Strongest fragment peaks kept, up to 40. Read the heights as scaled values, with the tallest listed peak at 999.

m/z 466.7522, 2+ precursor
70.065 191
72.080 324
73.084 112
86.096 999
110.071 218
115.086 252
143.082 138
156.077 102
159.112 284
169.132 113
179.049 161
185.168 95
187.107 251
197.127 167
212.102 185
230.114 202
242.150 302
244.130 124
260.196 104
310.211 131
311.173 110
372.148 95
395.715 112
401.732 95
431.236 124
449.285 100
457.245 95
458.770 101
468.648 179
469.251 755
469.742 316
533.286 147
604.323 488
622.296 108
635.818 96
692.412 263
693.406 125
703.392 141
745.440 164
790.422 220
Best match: AASVANMLR (high)
Precursor error: -1.2 ppm
Backbone bonds with an ion: 5 of 8
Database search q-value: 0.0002
Precursor neutral mass: 931.490 Da
Order not shown by the fragments: N6-R9
Identified fragments: 72.080 (V immonium) | 86.096 (L/I immonium) | 115.086 (a(2)) | 143.082 (b(2)) | 159.112 (internal-SV-CO) | 187.107 (internal-SV) | 212.102 (b(3)-H2O) | 230.114 (b(3)) | 311.173 (b(4)-H2O) | 395.715 (y(7)^2+) | 431.236 (y(8)^2+) | 533.286 (y(4)) | 604.323 (y(5)) | 703.392 (y(6)) | 790.422 (y(7))

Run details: The sample is from Methylotuvimicrobium alcaliphilum 20Z. Batch cultures in 10 ml Pi medium (3% NaCl) under methane:air at 30°C; cells harvested at 24 and 48 h, stored at −80°C; whole-proteome digestion and LC-MS/MS per published protocol; label-free NSAF quantification. Sample conditions: material: cells; medium: Pi medium with methane. Cleavage enzyme: trypsin. Recorded on 6550 iFunnel Q-TOF LC/MS.